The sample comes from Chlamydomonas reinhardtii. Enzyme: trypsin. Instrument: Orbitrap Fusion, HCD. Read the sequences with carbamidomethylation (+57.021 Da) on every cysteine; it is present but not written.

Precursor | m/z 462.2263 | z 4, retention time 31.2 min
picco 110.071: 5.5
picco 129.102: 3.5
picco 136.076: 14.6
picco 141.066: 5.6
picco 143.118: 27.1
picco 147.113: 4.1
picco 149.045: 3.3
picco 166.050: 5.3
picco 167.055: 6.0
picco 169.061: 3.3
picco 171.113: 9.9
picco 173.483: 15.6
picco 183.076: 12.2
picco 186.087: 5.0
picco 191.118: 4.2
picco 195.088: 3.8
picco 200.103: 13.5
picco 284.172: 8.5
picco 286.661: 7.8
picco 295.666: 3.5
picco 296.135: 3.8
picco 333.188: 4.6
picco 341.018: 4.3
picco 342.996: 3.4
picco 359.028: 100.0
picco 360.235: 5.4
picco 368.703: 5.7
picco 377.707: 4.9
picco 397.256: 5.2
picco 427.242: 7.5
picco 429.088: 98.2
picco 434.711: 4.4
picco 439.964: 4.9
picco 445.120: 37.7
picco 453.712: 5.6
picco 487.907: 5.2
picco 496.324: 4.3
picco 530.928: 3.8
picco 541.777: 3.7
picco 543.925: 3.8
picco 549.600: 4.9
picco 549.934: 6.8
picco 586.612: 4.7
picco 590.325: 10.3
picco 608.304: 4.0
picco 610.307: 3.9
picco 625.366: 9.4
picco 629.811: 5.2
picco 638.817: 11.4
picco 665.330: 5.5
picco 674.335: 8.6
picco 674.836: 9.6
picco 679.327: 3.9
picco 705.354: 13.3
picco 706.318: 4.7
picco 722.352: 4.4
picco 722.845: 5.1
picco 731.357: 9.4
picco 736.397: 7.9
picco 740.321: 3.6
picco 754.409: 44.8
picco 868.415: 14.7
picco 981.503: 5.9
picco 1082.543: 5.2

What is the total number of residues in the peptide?
Number of residues: 18.

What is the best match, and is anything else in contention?
1) AQGGANAGHTIYDETGRK [very strong]

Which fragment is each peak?
ion	m/z
y1 +K	147.113
y3 +GR	360.235
y5 +ET	590.325
y5++	295.666
y6 +D	705.354
y7 +Y	868.415
y7++	434.711
y8 +I	981.503
y9 +T	1082.543
y9++	541.777
y10++ +H	610.307
y11++ +G	638.817
y12++ +A	674.335
y13++ +N	731.357
y13+++	487.907
y16+++ +GGA	549.600
b2 +AQ	200.103
y1-H2O	129.102
y5-H2O++	286.661
y11-H2O++	629.811
y12-H2O++	665.330
y13-H2O++	722.352
y13-NH3++	722.845
b2-NH3	183.076
b4-H2O	296.135
internal GGA	186.087
H immonium	110.071
Y immonium	136.076
y16+++ isotope	549.934
y12++ isotope	674.836
Probably co-isolated: AVEEVLHK [z=2] - b2 171.113, y2 284.172, y3 397.256, y4 496.324, y5 625.366, y6 754.409